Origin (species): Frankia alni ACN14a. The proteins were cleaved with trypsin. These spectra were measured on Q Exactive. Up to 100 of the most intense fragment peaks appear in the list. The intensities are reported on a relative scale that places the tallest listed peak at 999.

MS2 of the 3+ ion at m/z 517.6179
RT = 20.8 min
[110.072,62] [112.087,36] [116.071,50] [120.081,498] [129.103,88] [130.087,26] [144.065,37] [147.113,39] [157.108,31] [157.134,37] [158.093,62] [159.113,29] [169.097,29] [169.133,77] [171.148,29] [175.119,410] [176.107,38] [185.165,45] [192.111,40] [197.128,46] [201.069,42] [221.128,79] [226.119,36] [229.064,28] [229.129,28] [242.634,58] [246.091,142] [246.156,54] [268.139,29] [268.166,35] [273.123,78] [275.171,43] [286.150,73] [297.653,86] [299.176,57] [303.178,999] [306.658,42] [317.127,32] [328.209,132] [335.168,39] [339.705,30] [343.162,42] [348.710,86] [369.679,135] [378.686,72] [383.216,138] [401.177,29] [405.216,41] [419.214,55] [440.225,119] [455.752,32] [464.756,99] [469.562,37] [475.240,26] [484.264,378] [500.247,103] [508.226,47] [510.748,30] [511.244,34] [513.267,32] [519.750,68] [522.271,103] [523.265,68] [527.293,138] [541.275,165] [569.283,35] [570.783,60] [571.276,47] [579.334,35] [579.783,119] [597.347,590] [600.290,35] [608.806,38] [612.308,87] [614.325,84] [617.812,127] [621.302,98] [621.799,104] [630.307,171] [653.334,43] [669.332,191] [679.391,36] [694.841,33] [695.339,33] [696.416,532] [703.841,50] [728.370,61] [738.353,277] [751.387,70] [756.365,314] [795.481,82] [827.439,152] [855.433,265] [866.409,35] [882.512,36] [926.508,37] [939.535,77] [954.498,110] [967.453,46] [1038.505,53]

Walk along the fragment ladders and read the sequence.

Precursor m/z 517.6179, charge 3+, neutral mass 1549.832 Da.

y ladder as read from the C-terminus, with water plus a proton (19.018) as the base:
y1 175.119: +156.101 = R
y2 246.156: +71.037 = A
y3 383.216: +137.060 = H
y4 484.264: +101.048 = T
y5 597.347: +113.083 = L/I
y6 696.416: +99.069 = V
y7 795.481: +99.065 = V
y8 882.512: +87.031 = S
y9 939.535: +57.023 = G
Mass difference, last y ion to MH+: 611.30 = an open gap

With a proton (1.007) as the starting point, the b ladder from the N-terminus reads:
b(n) 440.225: +439.218 = an open gap
b(n) 541.275: +101.050 = T
b(n) 612.308: +71.033 = A
b(n) 669.332: +57.024 = G
b(n) 756.365: +87.033 = S
b(n) 855.433: +99.068 = V
b(n) 954.498: +99.065 = V

Result: {439.218}TAGSVVLTHAR, incomplete where a mass is shown. Each L may be isoleucine.

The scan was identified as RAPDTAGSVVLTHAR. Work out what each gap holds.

- RAPD: calculated 439.218, observed 439.218
The whole peptide comes to 1549.832 Da, against 1549.832 measured.

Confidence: 99%
Peak identities: y_5 (597.347), y_6 (696.416), y_1 (175.119), y_4 (484.264), b_8 (756.365), b_8-H2O (738.353), b_9 (855.433), b_7 (669.332), b_5 (541.275), a_9 (827.439), y_3 (383.216), b_8-H2O(2+) (369.679), b_4 (440.225), b_10 (954.498), b_6 (612.308), y_6(2+) (348.710), b_6-H2O(2+) (297.653), y_7 (795.481), y_9 (939.535), b_8(2+) (378.686), b_5-H2O (523.265), imm H (110.072), y_1-NH3 (158.093), a_8 (728.370), y_4(2+) (242.634), y_5(2+) (299.176), b_9-H2O(2+) (419.214), y_2 (246.156), b_6(2+) (306.658), y_3(2+) (192.111), b_7(2+) (335.168), a_10 (926.508), imm R-NH3 (112.087), y_8 (882.512), y_6-NH3 (679.391), y_5-H2O (579.334), y_1-H2O (157.108), y_6-H2O(2+) (339.705), int(AP) (169.097), y_2-NH3 (229.129)